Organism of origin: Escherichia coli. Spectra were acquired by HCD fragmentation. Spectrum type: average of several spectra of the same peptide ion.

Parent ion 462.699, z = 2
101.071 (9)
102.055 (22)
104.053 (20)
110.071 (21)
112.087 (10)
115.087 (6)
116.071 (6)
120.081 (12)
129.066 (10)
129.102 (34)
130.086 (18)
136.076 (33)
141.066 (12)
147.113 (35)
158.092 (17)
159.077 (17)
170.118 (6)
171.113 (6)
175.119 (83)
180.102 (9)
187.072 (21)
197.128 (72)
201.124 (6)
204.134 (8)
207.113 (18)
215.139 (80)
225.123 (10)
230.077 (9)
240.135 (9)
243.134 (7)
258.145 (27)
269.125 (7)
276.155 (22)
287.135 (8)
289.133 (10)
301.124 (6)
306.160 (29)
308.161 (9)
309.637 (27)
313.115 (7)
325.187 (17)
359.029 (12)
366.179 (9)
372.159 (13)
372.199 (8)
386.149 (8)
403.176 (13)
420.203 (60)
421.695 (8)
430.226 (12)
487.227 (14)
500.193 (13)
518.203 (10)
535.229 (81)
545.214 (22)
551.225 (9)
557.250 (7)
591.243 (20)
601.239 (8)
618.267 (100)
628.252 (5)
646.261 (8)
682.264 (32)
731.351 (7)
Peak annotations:
102.055 a1
104.053 imm M
112.087 imm R-NH3
158.092 y1-NH3
175.119 y1
215.139 a2
225.123 b2-H2O
243.134 b2
289.133 y2-NH3
306.160 y2
372.159 b3-H2O
403.176 y3-NH3
420.203 y3
518.203 y4-NH3
535.229 y4
618.267 y5-CH4SO
682.264 y5
731.351 y6-CH4SO
Potential peptides: {"ELM(+15.99)DNMR": "very high, 99%"}
Mods: oxidation on M3; Monoisotopic mass: 923.3841 Da; Intensity explained: 47%; Protein's organism: Escherichia coli